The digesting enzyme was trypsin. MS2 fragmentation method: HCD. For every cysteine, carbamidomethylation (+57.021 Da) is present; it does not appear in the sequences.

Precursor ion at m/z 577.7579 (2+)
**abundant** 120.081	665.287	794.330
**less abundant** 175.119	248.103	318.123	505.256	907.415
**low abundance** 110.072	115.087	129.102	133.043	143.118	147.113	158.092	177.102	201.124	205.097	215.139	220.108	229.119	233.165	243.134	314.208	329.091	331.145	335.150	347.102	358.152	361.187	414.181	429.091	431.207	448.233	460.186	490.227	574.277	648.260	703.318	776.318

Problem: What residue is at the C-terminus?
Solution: Arginine, symbol R.

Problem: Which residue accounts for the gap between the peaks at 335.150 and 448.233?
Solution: A difference of 113.083 is observed; it matches leucine or isoleucine (L/I), residue mass 113.084.

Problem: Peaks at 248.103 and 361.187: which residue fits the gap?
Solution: It works out to 113.084, which fits leucine or isoleucine (L/I) (residue mass 113.084).

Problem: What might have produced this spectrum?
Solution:
* (+43.01)-GFLECGICR (prob. 99%)

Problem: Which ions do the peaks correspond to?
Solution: 120.081 imm. F, 133.043 imm. C(cam), 158.092 y1-NH3, 175.119 y1, 215.139 int LE-CO, 220.108 a2, 243.134 int LE, 248.103 b2, 318.123 y2-NH3, 329.091 int ECG-H2O, 331.145 int CGI, 335.150 y2, 347.102 int ECG, 361.187 b3, 431.207 y3-NH3, 448.233 y3, 460.186 int LECG, 490.227 b4, 505.256 y4, 648.260 y5-NH3, 665.287 y5, 776.318 y6-H2O, 794.330 y6, 907.415 y7

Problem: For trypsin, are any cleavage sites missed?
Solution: Zero.